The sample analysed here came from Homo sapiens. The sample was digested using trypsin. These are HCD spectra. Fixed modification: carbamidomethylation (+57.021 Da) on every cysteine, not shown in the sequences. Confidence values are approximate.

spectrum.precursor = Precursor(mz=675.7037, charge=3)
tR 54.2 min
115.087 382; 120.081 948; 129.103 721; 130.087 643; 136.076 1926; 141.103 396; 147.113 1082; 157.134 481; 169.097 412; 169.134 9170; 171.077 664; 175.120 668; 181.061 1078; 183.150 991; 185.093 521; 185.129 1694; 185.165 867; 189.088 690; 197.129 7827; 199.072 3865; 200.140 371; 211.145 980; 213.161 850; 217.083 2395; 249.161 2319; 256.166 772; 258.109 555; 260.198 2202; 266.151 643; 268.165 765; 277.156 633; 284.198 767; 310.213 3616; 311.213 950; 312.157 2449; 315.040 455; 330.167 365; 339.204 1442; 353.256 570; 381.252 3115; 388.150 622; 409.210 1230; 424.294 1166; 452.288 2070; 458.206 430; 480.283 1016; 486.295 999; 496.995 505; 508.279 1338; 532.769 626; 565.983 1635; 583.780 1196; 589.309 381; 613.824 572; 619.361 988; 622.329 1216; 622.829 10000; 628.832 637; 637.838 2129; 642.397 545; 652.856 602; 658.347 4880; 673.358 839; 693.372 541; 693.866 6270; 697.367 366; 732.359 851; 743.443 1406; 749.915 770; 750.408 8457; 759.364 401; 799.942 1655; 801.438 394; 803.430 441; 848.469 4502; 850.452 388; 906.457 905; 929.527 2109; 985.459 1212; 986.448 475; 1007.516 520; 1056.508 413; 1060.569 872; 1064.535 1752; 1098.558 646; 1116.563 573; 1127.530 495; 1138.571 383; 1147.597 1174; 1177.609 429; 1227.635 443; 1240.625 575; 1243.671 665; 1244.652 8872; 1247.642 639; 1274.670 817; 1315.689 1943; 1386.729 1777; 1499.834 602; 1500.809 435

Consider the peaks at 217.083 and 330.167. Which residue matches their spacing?
The spacing of 113.084 matches leucine or isoleucine (L/I), whose residue mass is 113.084.

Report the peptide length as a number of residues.
It has 18 residues.

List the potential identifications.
{"ESLPVIAAPSMWTRPQ[Deamidated]IK": 0.99}

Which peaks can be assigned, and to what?
- y1-H2O, 129.103
- y1-NH3, 130.087
- int(AP-CO), 141.103
- y1, 147.113
- int(IA-CO), 157.134
- int(AP), 169.097
- int(PV-CO), 169.134
- int(LP-CO), 183.150
- int(PS), 185.093
- int(IA), 185.129
- int(VI-CO), 185.165
- a2, 189.088
- int(PV), 197.129
- b2-H2O, 199.072
- int(LP), 211.145
- int(VI), 213.161
- b2, 217.083
- int(IAA), 256.166
- y2, 260.198
- int(VIA), 284.198
- int(LPV), 310.213
- b3-H2O, 312.157
- b3, 330.167
- int(PVIA), 381.252
- b4-H2O, 409.210
- int(PVIAA), 452.288
- y4, 486.295
- b5-H2O, 508.279
- y15³⁺, 565.983
- y10-H2O²⁺, 613.824
- y10²⁺, 622.829
- y5, 642.397
- y11²⁺, 658.347
- y12²⁺, 693.866
- y6, 743.443
- y13²⁺, 750.408
- int(PSMWTR), 759.364
- y14²⁺, 799.942
- y15²⁺, 848.469
- y7, 929.527
- y8, 1060.569
- y9, 1147.597
- y10-NH3, 1227.635
- y10, 1244.652
- y11, 1315.689
- y12, 1386.729